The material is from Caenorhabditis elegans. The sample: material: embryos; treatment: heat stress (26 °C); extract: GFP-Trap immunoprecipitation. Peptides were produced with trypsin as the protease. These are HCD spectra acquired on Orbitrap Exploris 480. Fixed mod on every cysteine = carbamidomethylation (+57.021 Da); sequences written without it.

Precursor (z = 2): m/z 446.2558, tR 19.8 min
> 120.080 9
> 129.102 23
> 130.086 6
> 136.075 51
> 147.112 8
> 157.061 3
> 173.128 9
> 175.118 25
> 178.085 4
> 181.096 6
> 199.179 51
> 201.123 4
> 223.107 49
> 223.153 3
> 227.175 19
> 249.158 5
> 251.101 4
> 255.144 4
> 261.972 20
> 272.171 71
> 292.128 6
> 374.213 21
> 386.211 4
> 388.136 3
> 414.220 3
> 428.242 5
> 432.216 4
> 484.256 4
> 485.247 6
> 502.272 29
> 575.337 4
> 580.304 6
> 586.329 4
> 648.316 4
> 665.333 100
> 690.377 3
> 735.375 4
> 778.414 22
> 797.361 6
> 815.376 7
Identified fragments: 136.075 = imm(Y) | 175.118 = y1 | 199.179 = a2 | 227.175 = b2 | 292.128 = internal YQ | 374.213 = y3 | 485.247 = y4-NH3 | 502.272 = y4 | 665.333 = y5 | 778.414 = y6
Proposed sequence: LLYQAQR [high, 98%]
PTMs: none | Theoretical neutral mass: 890.4974 Da | Error: -0.4 ppm | Bond coverage: 5 of 6 | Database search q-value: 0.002 | Species: Caenorhabditis elegans | Precursor neutral mass: 890.497 Da | Order taken from the database: A5-Q6